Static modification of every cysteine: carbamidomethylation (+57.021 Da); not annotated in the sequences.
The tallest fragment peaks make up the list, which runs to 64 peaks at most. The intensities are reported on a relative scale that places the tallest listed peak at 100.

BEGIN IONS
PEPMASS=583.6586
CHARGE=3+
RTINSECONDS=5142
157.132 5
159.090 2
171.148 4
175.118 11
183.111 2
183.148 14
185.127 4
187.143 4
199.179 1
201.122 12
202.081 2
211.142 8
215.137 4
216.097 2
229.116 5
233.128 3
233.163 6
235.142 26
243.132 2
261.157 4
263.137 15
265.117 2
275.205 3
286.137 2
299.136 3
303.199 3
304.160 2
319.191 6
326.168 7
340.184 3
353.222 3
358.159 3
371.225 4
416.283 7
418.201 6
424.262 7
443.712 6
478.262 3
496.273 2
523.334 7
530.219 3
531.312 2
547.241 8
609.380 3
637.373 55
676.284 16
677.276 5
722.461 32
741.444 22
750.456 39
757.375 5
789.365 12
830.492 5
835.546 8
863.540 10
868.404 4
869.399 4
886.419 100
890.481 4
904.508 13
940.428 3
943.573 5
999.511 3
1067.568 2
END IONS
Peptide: GRPIVNILPLEENER (99%)
PTMs: none
Formula: C76H129N23O24
Backbone bonds with an ion: 11 of 14
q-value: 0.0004
Order not shown by the fragments: G1-I4
Matched peaks: y1 175.118; PI-CO internal 183.148; PI internal 211.142; LE-CO internal 215.137; LE internal 243.132; y4-H2O^2 265.117; y2 304.160; b6^2 319.191; PLE internal 340.184; y3 418.201; b4 424.262; y7^2 443.712; b5 523.334; y4-NH3 530.219; y4 547.241; a6 609.380; b6 637.373; y5 676.284; a7 722.461; b7 750.456; y6 789.365; a8 835.546; b8 863.540; y7-H2O 868.404; y7-NH3 869.399; y7 886.419; b9-NH3 943.573; y8 999.511

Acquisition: Digestion was done with trypsin. The spectra were recorded on Q Exactive.